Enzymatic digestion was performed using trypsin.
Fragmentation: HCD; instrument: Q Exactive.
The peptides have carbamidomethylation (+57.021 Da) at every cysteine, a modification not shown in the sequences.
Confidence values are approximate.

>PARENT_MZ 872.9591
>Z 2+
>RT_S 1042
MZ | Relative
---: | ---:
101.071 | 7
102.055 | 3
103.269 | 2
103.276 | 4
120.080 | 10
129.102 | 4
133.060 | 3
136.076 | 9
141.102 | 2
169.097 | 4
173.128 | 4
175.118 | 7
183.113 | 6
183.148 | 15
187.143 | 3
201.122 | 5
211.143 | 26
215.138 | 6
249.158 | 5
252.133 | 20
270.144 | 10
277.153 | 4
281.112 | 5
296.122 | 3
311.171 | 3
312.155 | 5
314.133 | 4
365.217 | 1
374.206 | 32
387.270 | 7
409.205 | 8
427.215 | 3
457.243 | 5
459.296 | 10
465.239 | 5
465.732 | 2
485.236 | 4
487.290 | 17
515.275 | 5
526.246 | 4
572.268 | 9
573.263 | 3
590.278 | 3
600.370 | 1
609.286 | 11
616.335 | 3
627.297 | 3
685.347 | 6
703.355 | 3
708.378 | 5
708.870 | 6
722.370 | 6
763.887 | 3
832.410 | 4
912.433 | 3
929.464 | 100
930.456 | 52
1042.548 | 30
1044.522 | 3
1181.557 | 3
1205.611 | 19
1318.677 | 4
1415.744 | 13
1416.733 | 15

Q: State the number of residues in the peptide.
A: It contains 15 residues.

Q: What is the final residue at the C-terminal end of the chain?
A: Arginine, symbol R.

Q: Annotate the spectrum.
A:
* 175.118 = y1
* 387.270 = y3
* 616.335 = y5
* 832.410 = y7
* 929.464 = y8
* 465.239 = y8(2+)
* 1042.548 = y9
* 1205.611 = y10
* 1318.677 = y11
* 1415.744 = y12
* 708.378 = y12(2+)
* 201.122 = b2
* 427.215 = b4
* 703.355 = b6
* 912.433 = y8-17
* 763.887 = y13-18(2+)
* 183.113 = b2-18
* 312.155 = b3-18
* 409.205 = b4-18
* 685.347 = b6-18
* 173.128 = a2
* 183.148 = PL-28 internal
* 211.143 = PL internal
* 249.158 = LY-28 internal
* 277.153 = LY internal
* 296.122 = SQ(+0.98)P-18 internal
* 314.133 = SQ(+0.98)P internal
* 374.206 = PLY internal
* 487.290 = PLYL internal
* 102.055 = imm. E
* 136.076 = imm. Y

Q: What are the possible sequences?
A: ISQ(+0.98)PLYLPSENDVLR (prob. 0.98)